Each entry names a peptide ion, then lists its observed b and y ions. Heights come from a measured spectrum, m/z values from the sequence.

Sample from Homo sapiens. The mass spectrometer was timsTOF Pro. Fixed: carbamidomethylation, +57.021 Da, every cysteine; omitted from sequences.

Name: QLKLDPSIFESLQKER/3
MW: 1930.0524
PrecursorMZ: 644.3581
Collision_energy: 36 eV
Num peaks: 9
432.257 45 y3+
560.315 60 y4+
667.359 46 y11++
673.399 100 y5+
724.873 57 y12++
760.431 50 y6+
782.441 50 b7+
889.474 63 y7+
1036.542 20 y8+

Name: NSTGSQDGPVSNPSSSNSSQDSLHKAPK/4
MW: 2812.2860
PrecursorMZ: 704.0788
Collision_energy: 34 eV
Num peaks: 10
122.586 8 y2++
244.166 65 y2+
575.242 43 b6+
580.357 29 y5+
599.315 62 y11++
743.368 62 y14++
747.290 43 b8+
780.473 88 y7+
835.411 100 y16++
892.432 97 y17++

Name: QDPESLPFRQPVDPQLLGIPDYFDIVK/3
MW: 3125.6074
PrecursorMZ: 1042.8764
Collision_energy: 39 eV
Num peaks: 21
474.292 71 y4+
498.755 51 y8++
670.304 70 b6+
697.857 7 b12++
755.370 53 b13++
784.424 15 y6+
809.448 91 y14++
914.425 66 b8+
916.496 95 y16++
924.468 92 b16++
965.022 34 y17++
981.010 71 b17++
996.504 33 y8+
1009.521 59 b18++
1066.063 64 b19++
1166.609 49 y10+
1180.636 100 y20++
1229.162 65 y21++
1392.777 14 y12+
1442.268 62 y25++
1509.733 38 b13+

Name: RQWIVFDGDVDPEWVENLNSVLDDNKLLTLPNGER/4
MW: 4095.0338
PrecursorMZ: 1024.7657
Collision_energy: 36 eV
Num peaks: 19
572.279 36 y5+
608.809 100 b10++
666.323 6 b11++
683.399 45 b5+
685.363 26 y6+
779.370 14 b13++
799.431 72 y14++
899.495 29 y8+
949.503 39 y17++
1043.487 31 b17++
1063.066 55 y19++
1117.542 14 b9+
1127.587 75 y20++
1140.674 36 y10+
1216.611 28 b10+
1270.161 36 y22++
1331.638 28 b11+
1383.209 16 y24++
1440.722 64 y25++

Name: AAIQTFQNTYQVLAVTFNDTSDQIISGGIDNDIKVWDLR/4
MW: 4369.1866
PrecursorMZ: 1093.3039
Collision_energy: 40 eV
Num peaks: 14
288.203 100 y2+
384.224 55 b4+
632.340 45 b6+
850.952 45 y15++
874.442 10 b8+
1029.037 8 y18++
1123.077 55 y20++
1138.553 91 b10+
1237.612 20 y22++
1273.654 59 y10+
1311.146 9 y23++
1361.670 68 y24++
1411.204 27 y25++
1500.781 8 y13+

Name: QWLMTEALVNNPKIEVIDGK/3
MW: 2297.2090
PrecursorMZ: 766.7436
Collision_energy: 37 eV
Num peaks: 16
428.229 61 b3+
432.245 41 y4+
559.270 53 b4+
660.356 53 y6+
663.375 61 y12++
719.917 86 y13++
755.435 79 y14++
819.937 34 b14++
819.957 76 y15++
870.481 47 y16++
936.001 100 y17++
992.543 41 y18++
998.588 56 y9+
1112.631 8 y10+
1226.674 46 y11+
1397.688 18 b12+

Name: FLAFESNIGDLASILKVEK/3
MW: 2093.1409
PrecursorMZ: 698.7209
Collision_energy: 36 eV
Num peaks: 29
261.160 47 b2+
276.155 31 y2+
332.197 43 b3+
375.224 32 y3+
503.319 41 y4+
586.848 45 y11++
608.308 29 b5+
616.403 45 y5+
643.390 3 y12++
695.340 26 b6+
700.411 36 y13++
729.487 21 y6+
743.927 29 y14++
808.449 42 y15++
809.383 17 b7+
816.519 20 y7+
881.983 30 y16++
887.556 16 y8+
917.501 100 y17++
974.044 26 y18++
974.525 32 b18++
979.488 22 b9+
1000.640 25 y9+
1094.515 25 b10+
1115.667 16 y10+
1172.688 20 y11+
1207.599 27 b11+
1285.773 20 y12+
1399.816 20 y13+

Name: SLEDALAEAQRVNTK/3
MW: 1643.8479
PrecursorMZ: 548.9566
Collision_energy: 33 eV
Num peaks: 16
248.160 68 y2+
362.203 57 y3+
461.272 84 y4+
508.778 100 y9++
600.838 49 y11++
617.373 51 y5+
629.314 80 b6+
658.352 79 y12++
699.355 38 b13++
722.873 44 y13++
745.432 79 y6+
816.469 59 y7+
945.511 72 y8+
1016.548 42 y9+
1129.632 18 y10+
1200.670 58 y11+